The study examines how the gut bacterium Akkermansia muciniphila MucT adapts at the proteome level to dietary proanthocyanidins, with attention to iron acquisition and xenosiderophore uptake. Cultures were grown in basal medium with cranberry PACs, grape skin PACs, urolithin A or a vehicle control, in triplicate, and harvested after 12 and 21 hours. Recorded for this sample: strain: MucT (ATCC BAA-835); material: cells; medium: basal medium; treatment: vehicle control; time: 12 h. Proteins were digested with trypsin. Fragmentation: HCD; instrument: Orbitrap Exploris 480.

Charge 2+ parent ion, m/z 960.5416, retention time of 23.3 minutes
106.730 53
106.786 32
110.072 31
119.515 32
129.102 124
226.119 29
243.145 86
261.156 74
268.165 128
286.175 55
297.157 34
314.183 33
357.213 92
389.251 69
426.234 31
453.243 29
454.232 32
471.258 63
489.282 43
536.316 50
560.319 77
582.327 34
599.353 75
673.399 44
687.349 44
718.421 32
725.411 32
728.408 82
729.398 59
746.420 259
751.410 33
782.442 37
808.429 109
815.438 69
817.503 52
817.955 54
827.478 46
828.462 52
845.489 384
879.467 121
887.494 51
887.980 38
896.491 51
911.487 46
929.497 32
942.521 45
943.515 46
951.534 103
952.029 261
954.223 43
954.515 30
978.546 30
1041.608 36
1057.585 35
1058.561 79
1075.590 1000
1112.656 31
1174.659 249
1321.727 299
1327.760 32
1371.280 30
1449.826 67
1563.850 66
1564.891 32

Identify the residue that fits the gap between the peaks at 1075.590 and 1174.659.
Delta = 99.069; match: valine (V) (residue mass 99.068).

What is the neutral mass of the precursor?
In daltons, 1919.069, from (m/z − 1.00728) × 2.

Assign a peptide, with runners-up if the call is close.
ATIANKFVPVAGGSAFKNK
How sure: confident

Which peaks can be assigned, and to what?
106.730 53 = unknown
106.786 32 = unknown
110.072 31 = unknown
119.515 32 = unknown
129.102 124 = y(1)-H2O
226.119 29 = unknown
243.145 86 = y(2)-H2O
261.156 74 = y(2)
268.165 128 = b(3)-H2O
286.175 55 = b(3)
297.157 34 = unknown
314.183 33 = int. ANK
357.213 92 = b(4)
389.251 69 = y(3)
426.234 31 = unknown
453.243 29 = b(5)-H2O
454.232 32 = b(5)-NH3
471.258 63 = b(5)
489.282 43 = int. NKFV
536.316 50 = y(4)
560.319 77 = unknown
582.327 34 = b(6)-NH3
599.353 75 = b(6)
673.399 44 = unknown
687.349 44 = unknown
718.421 32 = a(7)
725.411 32 = y(14)++
728.408 82 = b(7)-H2O
729.398 59 = b(7)-NH3
746.420 259 = b(7)
751.410 33 = y(7)
782.442 37 = y(15)++
808.429 109 = y(8)
815.438 69 = unknown
817.503 52 = unknown
817.955 54 = y(16)++
827.478 46 = b(8)-H2O
828.462 52 = b(8)-NH3
845.489 384 = b(8)
879.467 121 = y(9)
887.494 51 = b(18)++
887.980 38 = unknown
896.491 51 = unknown
911.487 46 = unknown
929.497 32 = unknown
942.521 45 = unknown
943.515 46 = unknown
951.534 103 = precursor-H2O++
952.029 261 = precursor-NH3++
954.223 43 = unknown
954.515 30 = unknown
978.546 30 = y(10)
1041.608 36 = b(10)
1057.585 35 = y(11)-H2O
1058.561 79 = y(11)-NH3
1075.590 1000 = y(11)
1112.656 31 = b(11)
1174.659 249 = y(12)
1321.727 299 = y(13)
1327.760 32 = unknown
1371.280 30 = unknown
1449.826 67 = y(14)
1563.850 66 = y(15)
1564.891 32 = unknown

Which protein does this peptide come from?
Elongation factor G (fusA, B2UMU2), residues 270 to 288.

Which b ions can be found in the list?
b3, b4, b5, b6, b7, b8, b10, b11 and b18.